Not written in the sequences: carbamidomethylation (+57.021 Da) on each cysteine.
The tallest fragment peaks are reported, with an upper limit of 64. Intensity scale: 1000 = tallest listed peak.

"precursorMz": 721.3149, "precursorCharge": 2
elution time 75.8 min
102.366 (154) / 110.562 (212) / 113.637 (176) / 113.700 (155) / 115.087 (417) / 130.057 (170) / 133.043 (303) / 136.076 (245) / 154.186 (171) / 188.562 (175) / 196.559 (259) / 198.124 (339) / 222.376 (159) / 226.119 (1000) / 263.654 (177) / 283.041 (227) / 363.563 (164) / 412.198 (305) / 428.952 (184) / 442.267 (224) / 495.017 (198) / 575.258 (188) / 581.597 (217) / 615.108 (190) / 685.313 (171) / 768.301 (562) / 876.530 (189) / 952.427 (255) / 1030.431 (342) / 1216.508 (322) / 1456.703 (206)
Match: PQWYVSCADMGK, 85% or something unlisted, 15%
Intensity explained: 45%; Cleavages seen: 4 of 11; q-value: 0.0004; Protein match: Valine--tRNA ligase (VARS1, A0A671YKS2); Residues: 683-694; Organism: Sparus aurata
Matched peaks:
mz,ion
133.043,imm(C(cam))
136.076,imm(Y)
198.124,a2
226.119,b2
412.198,b3
575.258,b4
768.301,y7
1030.431,y9
1216.508,y10

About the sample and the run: Sample from Sparus aurata. Conditions of this sample: material: liver; trial: net handling; time: 45 days. Digested with trypsin. MS/MS acquired on Q Exactive.